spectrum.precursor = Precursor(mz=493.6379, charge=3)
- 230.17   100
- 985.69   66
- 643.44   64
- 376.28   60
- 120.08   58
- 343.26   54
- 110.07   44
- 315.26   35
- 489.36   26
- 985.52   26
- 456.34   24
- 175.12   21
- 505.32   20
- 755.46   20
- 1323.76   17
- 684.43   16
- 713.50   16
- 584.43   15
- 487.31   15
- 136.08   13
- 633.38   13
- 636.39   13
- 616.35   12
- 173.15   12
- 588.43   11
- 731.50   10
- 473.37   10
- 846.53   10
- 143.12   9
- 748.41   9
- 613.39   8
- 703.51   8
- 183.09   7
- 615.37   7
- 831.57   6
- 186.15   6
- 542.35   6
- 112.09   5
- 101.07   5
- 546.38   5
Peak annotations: {"y1": 376.28, "y2": 505.32, "y3": 633.38, "y4": 748.41, "b3": 584.43, "b4": 731.50, "b5": 846.53, "y2-18": 487.31, "y3-18": 615.37, "y3-17": 616.35, "b4-18": 713.50, "a4": 703.51, "imm. Q": 101.07, "imm. F": 120.08, "cleaved tag": 230.17}
Top candidate: ILK[+229.1629]FDQEK[+229.1629]
P(correct): 99%
PTMs: a TMT 6/10/11-plex tag on K3 and a TMT 6/10/11-plex tag on K8 | Precursor error: +0.6 ppm | Explained intensity: 41% | Bonds covered: 5 of 7 | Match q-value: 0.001 | Precursor neutral mass: 1477.892 Da

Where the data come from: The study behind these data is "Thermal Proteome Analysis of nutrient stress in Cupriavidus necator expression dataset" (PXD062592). Species: Cupriavidus necator H16. The sample: strain: H16; material: cells. The proteins were cleaved with trypsin. The mass spectrometer was Q Exactive. The peak lists were processed by MaxQuant, which moves fragments of known charge to their 1+ m/z.